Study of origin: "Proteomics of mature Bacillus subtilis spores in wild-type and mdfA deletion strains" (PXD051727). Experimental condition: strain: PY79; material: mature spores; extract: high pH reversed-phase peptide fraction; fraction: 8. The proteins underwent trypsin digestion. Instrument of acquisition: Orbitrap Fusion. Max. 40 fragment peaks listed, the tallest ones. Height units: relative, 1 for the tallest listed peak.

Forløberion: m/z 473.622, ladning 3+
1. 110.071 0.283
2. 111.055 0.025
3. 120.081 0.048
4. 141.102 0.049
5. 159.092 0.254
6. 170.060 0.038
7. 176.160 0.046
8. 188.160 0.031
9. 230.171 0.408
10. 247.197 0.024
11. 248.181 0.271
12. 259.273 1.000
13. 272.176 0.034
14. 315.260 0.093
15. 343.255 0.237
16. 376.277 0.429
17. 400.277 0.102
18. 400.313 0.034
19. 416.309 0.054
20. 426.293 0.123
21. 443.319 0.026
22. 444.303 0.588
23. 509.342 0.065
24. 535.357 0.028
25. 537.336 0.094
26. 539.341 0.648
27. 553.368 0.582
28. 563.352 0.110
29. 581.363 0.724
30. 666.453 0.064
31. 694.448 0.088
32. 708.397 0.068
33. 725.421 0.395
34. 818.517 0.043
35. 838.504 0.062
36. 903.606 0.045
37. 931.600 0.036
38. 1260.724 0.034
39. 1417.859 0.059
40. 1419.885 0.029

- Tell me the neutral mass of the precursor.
  A neutral mass of 1417.844 Da follows from (m/z − 1.00728) × 3.

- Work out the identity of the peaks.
  y1 +K(tmt)	376.277
y2 +Y	539.341
y3 +W	725.421
y4 +L	838.504
b1 +(tmt)-L	343.255
b2 +T	444.303
b3 +H	581.363
b4 +L	694.448
y3-NH3	708.397
b2-H2O	426.293
b3-H2O	563.352
a1	315.260
a2	416.309
a3	553.368
a4	666.453
immonium H	110.071
immonium W	159.092
intact tag	230.171

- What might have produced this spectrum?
  (tmt)-LTHLWYK(tmt) - almost certain

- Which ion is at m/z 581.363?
  The peak at m/z 581.363 is the ion b3, which here means the first 3 residues (LTH), charge 1+.

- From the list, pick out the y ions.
  y1, y2, y3 and y4.

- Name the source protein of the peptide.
  RNA polymerase sigma-E factor (sigE, P06222), residues 8 to 14.

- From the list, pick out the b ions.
  b1, b2, b3 and b4.